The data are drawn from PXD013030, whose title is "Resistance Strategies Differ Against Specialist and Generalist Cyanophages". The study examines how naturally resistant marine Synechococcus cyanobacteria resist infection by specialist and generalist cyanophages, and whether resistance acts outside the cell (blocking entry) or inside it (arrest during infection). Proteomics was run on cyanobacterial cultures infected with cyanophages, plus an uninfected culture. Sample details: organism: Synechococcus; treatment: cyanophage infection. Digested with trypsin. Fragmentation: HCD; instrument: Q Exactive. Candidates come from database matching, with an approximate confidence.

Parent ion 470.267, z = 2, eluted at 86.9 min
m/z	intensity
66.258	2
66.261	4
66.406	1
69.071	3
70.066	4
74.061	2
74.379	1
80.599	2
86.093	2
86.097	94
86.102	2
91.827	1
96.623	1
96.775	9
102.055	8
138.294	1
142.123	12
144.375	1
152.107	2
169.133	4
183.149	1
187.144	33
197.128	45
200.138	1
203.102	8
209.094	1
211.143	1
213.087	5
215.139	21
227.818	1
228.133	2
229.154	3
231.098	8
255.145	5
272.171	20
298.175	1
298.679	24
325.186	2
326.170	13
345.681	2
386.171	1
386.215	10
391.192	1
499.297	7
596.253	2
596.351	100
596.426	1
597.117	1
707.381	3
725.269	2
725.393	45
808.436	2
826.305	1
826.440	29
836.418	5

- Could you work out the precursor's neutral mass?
  The value is 938.519 Da, the product of (m/z − 1.00728) and 2.

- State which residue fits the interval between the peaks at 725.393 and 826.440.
  Spacing 101.047 -> threonine (T), residue mass 101.048.

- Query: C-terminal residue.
  That is arginine (R).

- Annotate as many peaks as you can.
  y2	272.171
y3	386.215
y4	499.297
y5	596.351
y5(2+)	298.679
y6	725.393
y7	826.440
b2	215.139
y2-NH3	255.145
y6-H2O	707.381
y7-H2O	808.436
b2-H2O	197.128
b3-H2O	326.170
a2	187.144
int(PL-CO)	183.149
int(LN-CO)	200.138
int(TE-CO)	203.102
int(PL)	211.143
int(TE-H2O)	213.087
int(LN)	228.133
int(TE)	231.098
int(PLN)	325.186
Imm-P	70.066
Imm-T	74.061
Imm-L/I	86.097
Imm-E	102.055

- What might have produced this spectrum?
  ITEPLNPR - near certain